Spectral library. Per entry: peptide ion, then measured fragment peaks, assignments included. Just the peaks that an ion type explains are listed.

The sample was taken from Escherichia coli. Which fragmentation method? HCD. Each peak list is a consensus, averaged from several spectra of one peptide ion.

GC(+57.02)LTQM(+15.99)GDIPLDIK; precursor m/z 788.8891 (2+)
(101.071 31) = imm(Q)
(129.102 55) = y1-H2O
(130.087 27) = y1-NH3
(147.113 47) = y1
(190.066 11) = a2
(218.058 80) = b2
(260.198 37) = y2
(320.094 20) = int(M(+15.99)GD)
(331.145 20) = b3
(375.174 11) = int(C(+57.02)LT)
(375.226 25) = y3
(414.179 12) = b4-H2O
(432.191 18) = b4
(585.360 100) = y5
(586.371 25) = y5 isotope
(698.446 15) = y6
(1025.484 12) = b10-CH4SO
Match confidence: 99%